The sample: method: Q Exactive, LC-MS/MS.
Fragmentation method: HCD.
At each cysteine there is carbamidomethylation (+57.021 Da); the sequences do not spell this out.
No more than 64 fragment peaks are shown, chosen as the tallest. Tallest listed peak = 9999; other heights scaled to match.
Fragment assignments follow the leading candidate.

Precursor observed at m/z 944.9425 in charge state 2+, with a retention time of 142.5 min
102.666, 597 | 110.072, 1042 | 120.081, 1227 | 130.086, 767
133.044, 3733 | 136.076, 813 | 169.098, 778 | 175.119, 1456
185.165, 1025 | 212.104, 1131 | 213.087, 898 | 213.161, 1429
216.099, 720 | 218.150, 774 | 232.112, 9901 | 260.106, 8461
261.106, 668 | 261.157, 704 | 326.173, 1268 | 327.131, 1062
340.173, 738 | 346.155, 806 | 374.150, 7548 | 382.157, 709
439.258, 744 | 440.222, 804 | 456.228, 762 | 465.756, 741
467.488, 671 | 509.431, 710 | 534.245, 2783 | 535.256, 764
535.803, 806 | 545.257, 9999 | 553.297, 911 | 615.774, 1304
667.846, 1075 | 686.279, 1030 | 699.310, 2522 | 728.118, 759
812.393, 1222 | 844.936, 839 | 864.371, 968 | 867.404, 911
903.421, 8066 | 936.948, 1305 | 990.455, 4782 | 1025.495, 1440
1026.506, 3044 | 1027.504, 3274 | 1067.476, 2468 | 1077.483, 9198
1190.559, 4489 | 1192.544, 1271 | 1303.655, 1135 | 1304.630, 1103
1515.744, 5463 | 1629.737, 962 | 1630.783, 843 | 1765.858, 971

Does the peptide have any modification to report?
No, nothing to report.

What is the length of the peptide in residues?
Residue count: 17.

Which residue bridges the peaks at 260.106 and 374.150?
The peaks are 114.044 apart, matching asparagine (N) with residue mass 114.043.

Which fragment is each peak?
218.150 (y2); 545.257 (y5); 903.421 (y8); 990.455 (y9); 1077.483 (y10); 1190.559 (y11); 1303.655 (y12); 1515.744 (y14); 260.106 (b2); 374.150 (b3); 699.310 (b6); 812.393 (b7); 130.086 (y1-NH3); 133.044 (a1); 232.112 (a2); 346.155 (a3); 212.104 (internal-NP); 213.087 (internal-PD); 326.173 (internal-PDL); 327.131 (internal-NPD); 439.258 (internal-PDLL); 456.228 (internal-PNFP); 686.279 (internal-PNFPDD); 120.081 (Imm-F)

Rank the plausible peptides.
CVNPDLLSSPNFPDDAK
ID confidence: 99%
Competing matches: -

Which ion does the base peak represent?
Ion: y5. m/z: 545.257. Corresponds to the last 5 residues (PDDAK), charge 1+.

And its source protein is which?
Alanine aminotransferase 1 (GPT, P24298), residues 89 to 105.